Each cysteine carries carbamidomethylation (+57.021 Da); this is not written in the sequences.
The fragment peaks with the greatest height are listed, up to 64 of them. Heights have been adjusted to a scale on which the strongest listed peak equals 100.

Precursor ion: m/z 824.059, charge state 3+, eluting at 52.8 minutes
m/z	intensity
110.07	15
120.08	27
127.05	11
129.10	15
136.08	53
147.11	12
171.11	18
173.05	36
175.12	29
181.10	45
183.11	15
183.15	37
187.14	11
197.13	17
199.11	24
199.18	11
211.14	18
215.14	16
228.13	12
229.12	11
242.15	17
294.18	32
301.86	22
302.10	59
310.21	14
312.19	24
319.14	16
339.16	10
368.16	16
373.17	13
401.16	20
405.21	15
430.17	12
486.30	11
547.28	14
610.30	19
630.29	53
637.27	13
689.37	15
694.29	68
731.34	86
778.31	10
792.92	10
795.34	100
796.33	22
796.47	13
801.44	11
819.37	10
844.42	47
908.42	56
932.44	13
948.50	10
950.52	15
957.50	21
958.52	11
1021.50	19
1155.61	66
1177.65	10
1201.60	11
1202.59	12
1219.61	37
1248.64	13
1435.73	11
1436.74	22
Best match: GDEVQNGFYLQPTLITGNNSM[Oxidation]R, probability 0.90
Calculated mass: 2469.1594 Da | Bond coverage: 10 of 21 | Residues whose order the peaks leave open: G1-D2, Q5-Q11, P12-T13, N18-M21
Identified fragments:
* 175.12 = y1
* 637.27 = y5
* 319.14 = y5(2+)
* 694.29 = y6
* 795.34 = y7
* 908.42 = y8
* 1021.50 = y9
* 1219.61 = y11
* 610.30 = y11(2+)
* 173.05 = b2
* 302.10 = b3
* 401.16 = b4
* 630.29 = y6-64
* 731.34 = y7-64
* 778.31 = y7-17
* 844.42 = y8-64
* 957.50 = y9-64
* 1155.61 = y11-64
* 1201.60 = y11-18
* 1202.59 = y11-17
* 373.17 = a4
* 294.18 = int. PTL-18
* 312.19 = int. PTL
* 368.16 = int. GFY
* 405.21 = int. YLQ
* 120.08 = F immonium
* 136.08 = Y immonium

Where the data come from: Digestion protease: trypsin. Note that the data were acquired on Q Exactive with HCD fragmentation.